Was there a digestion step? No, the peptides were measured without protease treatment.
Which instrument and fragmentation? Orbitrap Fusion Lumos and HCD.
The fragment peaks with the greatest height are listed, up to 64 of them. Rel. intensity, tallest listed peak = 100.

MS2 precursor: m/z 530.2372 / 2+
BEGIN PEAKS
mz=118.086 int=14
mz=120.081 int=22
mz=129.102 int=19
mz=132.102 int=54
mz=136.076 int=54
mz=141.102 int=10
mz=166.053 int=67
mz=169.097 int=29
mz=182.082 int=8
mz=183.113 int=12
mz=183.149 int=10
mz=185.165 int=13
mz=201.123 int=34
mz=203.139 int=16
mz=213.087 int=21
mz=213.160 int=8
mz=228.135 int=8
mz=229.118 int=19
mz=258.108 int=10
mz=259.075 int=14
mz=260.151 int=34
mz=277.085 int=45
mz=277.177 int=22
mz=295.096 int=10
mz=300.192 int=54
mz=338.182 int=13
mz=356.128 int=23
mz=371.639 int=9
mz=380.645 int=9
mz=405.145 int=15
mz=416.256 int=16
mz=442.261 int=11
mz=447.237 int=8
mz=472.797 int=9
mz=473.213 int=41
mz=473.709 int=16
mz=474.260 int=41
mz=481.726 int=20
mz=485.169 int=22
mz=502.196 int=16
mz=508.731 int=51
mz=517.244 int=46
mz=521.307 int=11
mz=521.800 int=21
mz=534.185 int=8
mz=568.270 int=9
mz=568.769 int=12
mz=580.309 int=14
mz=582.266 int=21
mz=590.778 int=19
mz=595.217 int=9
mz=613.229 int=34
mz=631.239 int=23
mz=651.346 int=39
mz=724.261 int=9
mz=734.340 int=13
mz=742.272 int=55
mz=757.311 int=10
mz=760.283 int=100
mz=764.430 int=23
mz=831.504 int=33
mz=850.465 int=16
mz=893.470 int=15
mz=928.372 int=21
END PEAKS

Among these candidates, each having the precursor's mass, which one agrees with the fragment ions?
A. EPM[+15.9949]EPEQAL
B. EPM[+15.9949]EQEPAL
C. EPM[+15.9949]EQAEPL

B = EPM[+15.9949]EQEPAL.

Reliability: probable, 95%
Annotation: y1 132.102; y2 203.139; y3 300.192; b3-18 356.128; int. M[+15.9949]EQ 405.145; b4-18 485.169; int. PM[+15.9949]EQ 502.196; int. M[+15.9949]EQE 534.185; b5-18 613.229; b5 631.239; b6-18 742.272; b6 760.283; b8 928.372